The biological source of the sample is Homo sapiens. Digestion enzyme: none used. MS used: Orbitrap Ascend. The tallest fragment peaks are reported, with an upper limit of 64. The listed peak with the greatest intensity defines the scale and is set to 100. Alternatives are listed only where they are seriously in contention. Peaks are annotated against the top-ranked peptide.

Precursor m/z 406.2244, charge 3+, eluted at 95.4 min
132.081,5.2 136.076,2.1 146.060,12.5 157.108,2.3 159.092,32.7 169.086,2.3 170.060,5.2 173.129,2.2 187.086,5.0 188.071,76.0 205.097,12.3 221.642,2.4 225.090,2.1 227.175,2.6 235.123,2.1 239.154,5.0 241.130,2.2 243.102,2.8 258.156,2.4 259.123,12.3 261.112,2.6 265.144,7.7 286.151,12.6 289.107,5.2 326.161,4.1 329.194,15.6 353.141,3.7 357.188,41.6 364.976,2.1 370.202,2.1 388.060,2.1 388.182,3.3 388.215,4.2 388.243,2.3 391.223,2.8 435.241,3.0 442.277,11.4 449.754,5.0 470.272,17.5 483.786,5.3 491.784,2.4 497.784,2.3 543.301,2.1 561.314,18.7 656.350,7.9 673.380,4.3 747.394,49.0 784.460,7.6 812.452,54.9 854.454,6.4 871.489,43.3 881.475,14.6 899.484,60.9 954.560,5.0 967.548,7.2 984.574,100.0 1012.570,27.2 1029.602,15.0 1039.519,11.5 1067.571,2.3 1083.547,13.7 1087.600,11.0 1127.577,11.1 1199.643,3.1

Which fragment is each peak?
- 159.092: immonium W
- 187.086: y1-H2O
- 205.097: y1
- 258.156: a2
- 286.151: b2
- 329.194: a3
- 357.188: b3
- 442.277: a4
- 470.272: b4
- 497.784: b8-H2O++
- 543.301: y4-H2O
- 561.314: y4
- 656.350: b5
- 747.394: y5
- 784.460: a6
- 812.452: b6
- 871.489: a7
- 881.475: b7-H2O
- 899.484: b7
- 984.574: a8
- 1012.570: b8

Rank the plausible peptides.
  REAIWRSLW (firm)

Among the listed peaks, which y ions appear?
y1, y4 and y5.